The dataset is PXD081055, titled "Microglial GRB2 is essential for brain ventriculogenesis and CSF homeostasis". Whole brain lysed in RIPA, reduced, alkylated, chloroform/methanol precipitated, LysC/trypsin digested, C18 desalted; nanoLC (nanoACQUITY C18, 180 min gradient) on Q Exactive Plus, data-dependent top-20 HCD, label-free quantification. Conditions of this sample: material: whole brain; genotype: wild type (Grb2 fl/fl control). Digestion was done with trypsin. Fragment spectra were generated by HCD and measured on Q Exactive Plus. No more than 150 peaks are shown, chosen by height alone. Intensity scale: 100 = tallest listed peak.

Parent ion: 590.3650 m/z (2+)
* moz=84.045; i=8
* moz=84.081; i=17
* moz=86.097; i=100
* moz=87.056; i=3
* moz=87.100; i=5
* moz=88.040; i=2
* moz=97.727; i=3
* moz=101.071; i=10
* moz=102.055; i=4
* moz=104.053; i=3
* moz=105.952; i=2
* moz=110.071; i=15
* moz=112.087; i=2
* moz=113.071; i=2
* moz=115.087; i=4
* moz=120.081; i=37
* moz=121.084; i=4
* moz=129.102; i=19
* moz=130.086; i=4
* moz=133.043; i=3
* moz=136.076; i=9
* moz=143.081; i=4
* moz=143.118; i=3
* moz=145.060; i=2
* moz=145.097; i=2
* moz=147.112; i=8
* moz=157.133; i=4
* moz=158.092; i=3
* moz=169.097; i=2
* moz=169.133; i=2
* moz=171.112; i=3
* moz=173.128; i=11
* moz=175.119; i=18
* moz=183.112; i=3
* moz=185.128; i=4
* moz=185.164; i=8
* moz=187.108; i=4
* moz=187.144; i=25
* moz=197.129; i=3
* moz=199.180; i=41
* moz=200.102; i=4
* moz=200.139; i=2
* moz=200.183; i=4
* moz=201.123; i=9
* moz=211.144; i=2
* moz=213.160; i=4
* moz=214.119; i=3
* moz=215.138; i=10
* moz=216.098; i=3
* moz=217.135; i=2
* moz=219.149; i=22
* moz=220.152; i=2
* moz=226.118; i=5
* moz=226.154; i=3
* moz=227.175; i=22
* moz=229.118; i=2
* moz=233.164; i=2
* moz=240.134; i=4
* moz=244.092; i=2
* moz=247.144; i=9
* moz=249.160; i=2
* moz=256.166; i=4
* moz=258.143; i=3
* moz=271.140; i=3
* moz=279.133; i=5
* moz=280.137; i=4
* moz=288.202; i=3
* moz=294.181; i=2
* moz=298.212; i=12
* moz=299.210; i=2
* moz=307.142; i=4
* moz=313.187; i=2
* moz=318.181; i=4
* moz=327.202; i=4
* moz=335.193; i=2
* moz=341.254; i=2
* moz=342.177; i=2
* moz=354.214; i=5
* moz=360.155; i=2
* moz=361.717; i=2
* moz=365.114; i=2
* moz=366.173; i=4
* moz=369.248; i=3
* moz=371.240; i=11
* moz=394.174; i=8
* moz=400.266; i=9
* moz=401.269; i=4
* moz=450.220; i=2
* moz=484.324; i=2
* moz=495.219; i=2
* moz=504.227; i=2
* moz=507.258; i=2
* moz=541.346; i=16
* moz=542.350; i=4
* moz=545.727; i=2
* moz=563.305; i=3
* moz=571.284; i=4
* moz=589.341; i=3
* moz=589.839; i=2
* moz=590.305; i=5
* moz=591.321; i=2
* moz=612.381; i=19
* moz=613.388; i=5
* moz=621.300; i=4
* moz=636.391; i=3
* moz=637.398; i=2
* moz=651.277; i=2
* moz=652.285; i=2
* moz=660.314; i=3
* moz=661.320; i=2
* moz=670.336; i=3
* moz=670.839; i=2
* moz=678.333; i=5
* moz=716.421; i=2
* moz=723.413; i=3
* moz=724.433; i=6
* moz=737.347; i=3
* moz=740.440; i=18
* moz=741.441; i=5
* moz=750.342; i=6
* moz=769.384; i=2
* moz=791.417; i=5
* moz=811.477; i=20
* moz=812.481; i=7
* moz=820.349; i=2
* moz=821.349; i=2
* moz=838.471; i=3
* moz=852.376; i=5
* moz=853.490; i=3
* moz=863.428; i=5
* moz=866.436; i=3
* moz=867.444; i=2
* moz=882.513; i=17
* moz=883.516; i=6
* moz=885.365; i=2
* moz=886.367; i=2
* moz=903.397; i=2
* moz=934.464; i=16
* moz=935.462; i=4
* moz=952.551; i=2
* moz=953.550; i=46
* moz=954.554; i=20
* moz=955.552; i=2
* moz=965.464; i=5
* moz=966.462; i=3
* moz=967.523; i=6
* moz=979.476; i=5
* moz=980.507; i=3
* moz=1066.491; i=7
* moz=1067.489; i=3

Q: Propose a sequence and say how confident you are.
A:
#1 LIAAAQAGLPVR	0.99

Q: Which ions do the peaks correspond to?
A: 175.119 [y1] | 371.240 [y3] | 484.324 [y4] | 541.346 [y5] | 612.381 [y6] | 740.440 [y7] | 811.477 [y8] | 882.513 [y9] | 953.550 [y10] | 227.175 [b2] | 298.212 [b3] | 369.248 [b4] | 158.092 [y1-NH3] | 354.214 [y3-NH3] | 723.413 [y7-NH3] | 199.180 [a2] | 341.254 [a4] | 115.087 [int AA-CO] | 143.081 [int AA] | 143.118 [int GL-CO] | 157.133 [int IA-CO] | 169.133 [int PV-CO] | 171.112 [int GL] | 185.128 [int IA] | 197.129 [int PV] | 200.102 [int AQ] | 211.144 [int LP] | 214.119 [int AAA] | 256.166 [int IAA] | 271.140 [int AAQ] | 327.202 [int IAAA] | 342.177 [int AAAQ] | 84.045 [Imm-Q-NH3] | 86.097 [Imm-L/I] | 101.071 [Imm-Q] | 112.087 [Imm-R-NH3] | 87.100 [Imm-L/I isotope] | 200.183 [a2 isotope] | 542.350 [y5 isotope] | 613.388 [y6 isotope] | 741.441 [y7 isotope] | 812.481 [y8 isotope] | 883.516 [y9 isotope] | 954.554 [y10 isotope] | 955.552 [y10 2nd isotope]
Apparently also in the isolation window: FVALENISC[Carbamidomethyl]K, charge 2, m/z 590.81; its peaks: 147.112 [y1] | 247.144 [b2] | 307.142 [y2] | 318.181 [b3] | 394.174 [y3] | 507.258 [y4] | 621.300 [y5] | 750.342 [y6] | 863.428 [y7] | 934.464 [y8]